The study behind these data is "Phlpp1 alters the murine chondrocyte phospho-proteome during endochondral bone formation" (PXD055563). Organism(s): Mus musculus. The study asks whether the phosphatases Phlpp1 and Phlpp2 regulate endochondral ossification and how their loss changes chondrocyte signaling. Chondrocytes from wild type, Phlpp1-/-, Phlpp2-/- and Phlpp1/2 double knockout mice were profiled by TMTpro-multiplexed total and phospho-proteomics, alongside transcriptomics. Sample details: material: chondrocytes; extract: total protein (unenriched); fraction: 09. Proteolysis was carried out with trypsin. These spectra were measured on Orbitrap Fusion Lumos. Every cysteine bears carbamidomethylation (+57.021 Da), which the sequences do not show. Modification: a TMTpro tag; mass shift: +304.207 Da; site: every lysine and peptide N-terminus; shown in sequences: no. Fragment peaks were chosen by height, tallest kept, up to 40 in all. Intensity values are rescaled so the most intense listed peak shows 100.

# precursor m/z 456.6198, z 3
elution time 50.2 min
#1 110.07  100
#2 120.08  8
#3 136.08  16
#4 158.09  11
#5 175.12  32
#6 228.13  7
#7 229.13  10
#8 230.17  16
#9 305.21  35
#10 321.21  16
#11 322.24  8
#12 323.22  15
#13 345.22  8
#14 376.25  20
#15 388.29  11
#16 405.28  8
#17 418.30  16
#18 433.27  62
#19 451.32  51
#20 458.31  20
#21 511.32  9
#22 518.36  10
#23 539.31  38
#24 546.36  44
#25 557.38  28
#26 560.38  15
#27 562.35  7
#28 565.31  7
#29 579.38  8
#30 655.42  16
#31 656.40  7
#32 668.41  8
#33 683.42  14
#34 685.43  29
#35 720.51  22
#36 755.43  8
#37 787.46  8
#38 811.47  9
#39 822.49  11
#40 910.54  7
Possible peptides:
  QLHQVIVAR | 0.99
Mods: only the fixed ones | Molecular formula: C55[13C]7H107N17[15N]2O15 | Matched intensity: 60% | Taxon: Mus musculus | Order not shown by the fragments: V7-A8
Identified fragments: 110.07 = imm(H), 158.09 = y1-NH3, 175.12 = y1, 228.13 = internal-QV, 229.13 = y2-NH3, 305.21 = cleaved tag, 345.22 = y3, 405.28 = a1, 433.27 = b1, 458.31 = y4, 518.36 = a2, 546.36 = b2, 557.38 = y5, 655.42 = a3, 668.41 = y6-NH3, 683.42 = b3, 685.43 = y6, 811.47 = b4, 822.49 = y7, 910.54 = b5